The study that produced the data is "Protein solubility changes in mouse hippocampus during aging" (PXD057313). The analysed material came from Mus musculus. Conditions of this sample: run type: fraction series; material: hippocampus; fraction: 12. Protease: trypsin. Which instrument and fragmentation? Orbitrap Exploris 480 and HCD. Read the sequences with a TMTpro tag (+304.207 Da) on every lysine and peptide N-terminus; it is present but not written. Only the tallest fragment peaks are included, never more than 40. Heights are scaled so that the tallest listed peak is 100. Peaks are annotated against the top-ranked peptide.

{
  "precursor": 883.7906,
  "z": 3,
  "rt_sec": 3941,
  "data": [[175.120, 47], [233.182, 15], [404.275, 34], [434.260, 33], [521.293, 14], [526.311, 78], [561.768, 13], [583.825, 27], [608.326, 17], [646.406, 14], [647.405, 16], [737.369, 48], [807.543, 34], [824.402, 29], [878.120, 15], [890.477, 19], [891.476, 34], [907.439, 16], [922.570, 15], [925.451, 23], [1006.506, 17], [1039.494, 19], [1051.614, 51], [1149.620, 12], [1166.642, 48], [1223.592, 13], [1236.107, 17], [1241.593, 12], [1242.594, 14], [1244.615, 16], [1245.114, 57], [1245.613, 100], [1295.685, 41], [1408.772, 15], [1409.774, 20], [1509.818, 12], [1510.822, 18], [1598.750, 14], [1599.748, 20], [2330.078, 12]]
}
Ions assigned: y1 at 175.120, y4 at 807.543, y4++ at 404.275, y5 at 922.570, y6 at 1051.614, y6++ at 526.311, y7 at 1166.642, y7++ at 583.825, y8 at 1295.685, y9 at 1408.772, y10 at 1509.818, b1 at 434.260, b2 at 521.293, b3 at 608.326, b4 at 737.369, b5 at 824.402, b6 at 925.451, b7 at 1039.494, b9 at 1241.593, b12 at 1598.750, y7-NH3 at 1149.620, b6-H2O at 907.439, prec-NH3+++ at 878.120, b9 M+1 at 1242.594, y9 M+1 at 1409.774, y10 M+1 at 1510.822, b12 M+1 at 1599.748
Leading candidate: ESSESTNTTIEDEDTKVR
Conf.: confident, 99%
Mods: only the fixed ones
Elemental formula: C96[13C]14H183N25[15N]4O45
Monoisotopic mass: 2648.3274 Da
Intensity explained: 68%
Backbone bonds with an ion: 15 of 17
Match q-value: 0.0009
Stretches of unproven order: T15-V17